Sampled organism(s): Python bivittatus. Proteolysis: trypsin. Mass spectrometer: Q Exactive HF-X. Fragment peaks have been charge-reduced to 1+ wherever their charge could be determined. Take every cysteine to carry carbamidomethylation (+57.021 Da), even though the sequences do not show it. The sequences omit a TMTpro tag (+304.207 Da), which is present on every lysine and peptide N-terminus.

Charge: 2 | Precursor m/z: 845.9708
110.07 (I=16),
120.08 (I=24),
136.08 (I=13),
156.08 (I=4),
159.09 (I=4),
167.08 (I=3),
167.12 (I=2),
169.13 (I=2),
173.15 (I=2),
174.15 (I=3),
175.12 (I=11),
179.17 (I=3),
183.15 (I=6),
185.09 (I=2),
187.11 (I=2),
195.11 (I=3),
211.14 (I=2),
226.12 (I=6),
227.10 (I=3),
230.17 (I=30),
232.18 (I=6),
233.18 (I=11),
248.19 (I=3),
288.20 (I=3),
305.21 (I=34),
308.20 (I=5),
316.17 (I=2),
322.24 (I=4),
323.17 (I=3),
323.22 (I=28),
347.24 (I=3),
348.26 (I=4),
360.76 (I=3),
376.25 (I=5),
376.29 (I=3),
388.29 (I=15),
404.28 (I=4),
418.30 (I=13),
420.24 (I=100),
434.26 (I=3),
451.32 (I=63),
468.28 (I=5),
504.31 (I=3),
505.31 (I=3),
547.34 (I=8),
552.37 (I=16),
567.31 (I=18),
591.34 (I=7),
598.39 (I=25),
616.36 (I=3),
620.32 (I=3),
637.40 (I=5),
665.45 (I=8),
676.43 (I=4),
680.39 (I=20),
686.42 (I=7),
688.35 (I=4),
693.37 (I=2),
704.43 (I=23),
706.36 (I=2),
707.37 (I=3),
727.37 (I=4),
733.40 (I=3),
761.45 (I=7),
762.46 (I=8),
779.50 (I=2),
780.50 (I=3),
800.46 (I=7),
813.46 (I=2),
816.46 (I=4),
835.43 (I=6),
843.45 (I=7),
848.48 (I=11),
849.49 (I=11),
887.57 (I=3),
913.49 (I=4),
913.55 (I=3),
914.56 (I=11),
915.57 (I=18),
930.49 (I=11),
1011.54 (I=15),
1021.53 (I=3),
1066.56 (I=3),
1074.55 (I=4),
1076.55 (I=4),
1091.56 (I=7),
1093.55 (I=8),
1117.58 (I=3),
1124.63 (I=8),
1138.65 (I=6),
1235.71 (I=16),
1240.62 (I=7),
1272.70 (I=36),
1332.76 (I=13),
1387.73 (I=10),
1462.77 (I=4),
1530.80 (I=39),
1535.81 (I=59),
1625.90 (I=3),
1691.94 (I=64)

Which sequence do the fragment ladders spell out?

The precursor at m/z 845.9708, charge 2+, has a neutral mass of 1689.927 Da.

The y series goes from the C-terminus, and its starting value is water plus a proton (19.018):
y1 451.32: +432.30 = K(+304.21)
y2 598.39: +147.07 = F
y3 761.45: +163.06 = Y
y4 848.48: +87.03 = S
y5 1011.54: +163.06 = Y
y6 1124.63: +113.09 = L/I
MH+ exceeds the last y ion by 566.30, corresponding to perhaps D + F, or M + M, after taking off the terminal +304.21 (order unknown)

b ladder (N-terminus first), start = proton (1.007):
b1 420.24: +419.23 = possibly D, after taking off the terminal +304.21
b2 567.31: +147.07 = F
b3 680.39: +113.08 = L/I
b4 843.45: +163.06 = Y
b5 930.49: +87.04 = S
b6 1093.55: +163.06 = Y
b7 1240.62: +147.07 = F
From the last b ion to the whole peptide (MH+, less water): 432.30 = K(+304.21)

The steps fix <419.23>FLYSYFK, where a mass stands for residues that they leave open. L is written for L/I.

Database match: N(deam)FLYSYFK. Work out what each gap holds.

419.23 = (tmtpro)-N(deam) (calculated 419.234)
The whole peptide comes to 1689.926 Da, against 1689.927 measured.

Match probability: 99%
Peak identities: 420.24 is b(1), 451.32 is y(1), 305.21 is intact tag, 598.39 is y(2), 120.08 is F immonium, 680.39 is b(3), 567.31 is b(2), 1011.54 is y(5), 136.08 is Y immonium, 848.48 is y(4), 849.49 is y(4) M+1, 930.49 is b(5), 1124.63 is y(6), 1093.55 is b(6), 843.45 is b(4), 1240.62 is b(7), 761.45 is y(3)